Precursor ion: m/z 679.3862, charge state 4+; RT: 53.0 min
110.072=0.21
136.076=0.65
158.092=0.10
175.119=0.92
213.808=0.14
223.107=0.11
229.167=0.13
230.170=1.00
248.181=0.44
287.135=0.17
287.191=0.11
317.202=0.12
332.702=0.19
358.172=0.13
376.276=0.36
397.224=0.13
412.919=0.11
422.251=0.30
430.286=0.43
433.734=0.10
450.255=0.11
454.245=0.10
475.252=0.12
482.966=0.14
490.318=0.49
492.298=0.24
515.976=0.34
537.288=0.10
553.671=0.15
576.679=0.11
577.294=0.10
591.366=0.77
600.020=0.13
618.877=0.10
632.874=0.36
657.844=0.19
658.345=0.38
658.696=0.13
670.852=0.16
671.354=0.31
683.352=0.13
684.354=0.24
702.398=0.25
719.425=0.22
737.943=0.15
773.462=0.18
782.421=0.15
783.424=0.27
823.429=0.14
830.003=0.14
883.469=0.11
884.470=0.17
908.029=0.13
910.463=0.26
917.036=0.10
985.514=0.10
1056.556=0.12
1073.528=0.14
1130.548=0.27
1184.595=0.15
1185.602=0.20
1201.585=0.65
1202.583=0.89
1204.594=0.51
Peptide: [TMT6plex]-SLPHENK[TMT6plex]PLALSSYQTNK[TMT6plex]
Probability: 0.99
Lower-ranked matches: none
Modified residues: a TMT 6/10/11-plex tag on the N-terminus, a TMT 6/10/11-plex tag on K7 and a TMT 6/10/11-plex tag on K18 | Chemical formula: C113[13C]12H203N28[15N]3O35 | Calculated monoisotopic mass: 2713.5371 Da | Mass error: -7.9 ppm | Backbone bonds with an ion: 14 of 17 | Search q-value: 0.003
Ions assigned: 110.072 -> immonium H; 136.076 -> immonium Y; 230.170 -> tag ion; 317.202 -> b1; 332.702 -> b4^2; 376.276 -> y1; 397.224 -> b5^2; 422.251 -> b7^3; 430.286 -> b2; 454.245 -> b6^2; 490.318 -> y2; 492.298 -> b9^3; 515.976 -> b10^3; 553.671 -> b11^3; 591.366 -> y3; 632.874 -> b7^2; 702.398 -> y4-NH3; 719.425 -> y4; 737.943 -> b9^2; 773.462 -> b10^2; 830.003 -> b11^2; 908.029 -> b13-H2O^2; 917.036 -> b13^2; 1056.556 -> y7
Apparently also in the isolation window: [TMT6plex]-GYSFVTTAER, charge 2, m/z 680.35; its peaks: 175.119 -> y1; 450.255 -> b2; 537.288 -> b3; 577.294 -> y5; 684.354 -> b4; 783.424 -> b5; 823.429 -> y7; 884.470 -> b6; 910.463 -> y8; 985.514 -> b7; 1073.528 -> y9; 1185.602 -> b9

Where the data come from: This one is from Equus caballus. The sample: strain: Warmblood; material: gluteus medius muscle; mixed groups: myofibrillar myopathy and control horses in one TMT10 set; extract: RIPA buffer protein extract, tryptic peptides. Digestion was done with trypsin. The spectra were recorded on Q Exactive HF.